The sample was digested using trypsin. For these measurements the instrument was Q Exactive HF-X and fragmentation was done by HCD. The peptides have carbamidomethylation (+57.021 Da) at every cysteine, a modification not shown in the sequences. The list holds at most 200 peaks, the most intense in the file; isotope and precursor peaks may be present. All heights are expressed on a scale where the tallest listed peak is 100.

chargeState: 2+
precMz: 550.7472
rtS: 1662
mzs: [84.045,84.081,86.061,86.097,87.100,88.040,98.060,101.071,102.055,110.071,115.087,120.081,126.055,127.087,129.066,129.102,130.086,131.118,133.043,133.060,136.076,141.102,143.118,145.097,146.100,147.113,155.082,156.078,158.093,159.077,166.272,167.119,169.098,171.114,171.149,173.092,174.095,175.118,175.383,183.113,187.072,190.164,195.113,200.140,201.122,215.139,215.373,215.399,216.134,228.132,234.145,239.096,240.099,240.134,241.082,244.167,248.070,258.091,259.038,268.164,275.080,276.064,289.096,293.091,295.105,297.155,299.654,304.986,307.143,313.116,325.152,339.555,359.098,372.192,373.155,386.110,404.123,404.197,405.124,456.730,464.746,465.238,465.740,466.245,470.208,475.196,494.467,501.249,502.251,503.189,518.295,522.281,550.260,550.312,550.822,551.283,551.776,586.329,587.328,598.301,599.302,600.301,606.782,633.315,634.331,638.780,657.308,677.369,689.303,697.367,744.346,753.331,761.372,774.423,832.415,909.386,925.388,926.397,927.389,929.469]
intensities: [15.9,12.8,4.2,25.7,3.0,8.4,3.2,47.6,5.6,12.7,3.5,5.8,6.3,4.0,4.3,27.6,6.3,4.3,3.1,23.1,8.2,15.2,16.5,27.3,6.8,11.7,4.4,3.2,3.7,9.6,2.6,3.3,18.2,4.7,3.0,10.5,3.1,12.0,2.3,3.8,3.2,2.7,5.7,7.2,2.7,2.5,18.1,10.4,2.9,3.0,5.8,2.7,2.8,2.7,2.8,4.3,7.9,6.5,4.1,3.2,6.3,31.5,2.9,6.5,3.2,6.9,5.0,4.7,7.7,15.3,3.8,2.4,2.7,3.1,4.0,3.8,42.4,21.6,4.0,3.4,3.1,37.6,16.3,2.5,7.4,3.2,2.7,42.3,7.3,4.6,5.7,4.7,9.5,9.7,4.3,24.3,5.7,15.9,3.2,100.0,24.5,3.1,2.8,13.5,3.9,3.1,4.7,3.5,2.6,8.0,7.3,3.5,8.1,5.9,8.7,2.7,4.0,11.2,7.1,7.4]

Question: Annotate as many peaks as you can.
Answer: 147.11 y1 | 307.14 y2 | 404.20 y3 | 501.25 y4 | 598.30 y5 | 299.65 y5^2+ | 697.37 y6 | 275.08 b2 | 404.12 b3 | 503.19 b4 | 129.10 y1-18 | 130.09 y1-17 | 386.11 b3-18 | 475.20 a4 | 84.05 Imm-E-18 | 84.08 Imm-K-17 | 102.06 Imm-E | 133.04 Imm-C(cam) | 405.12 b3 isotope | 502.25 y4 isotope | 599.30 y5 isotope | 600.30 y5 2nd isotope

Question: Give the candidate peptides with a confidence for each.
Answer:
1. NCEVPPPCK, probability 99%

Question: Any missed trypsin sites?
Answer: None were missed.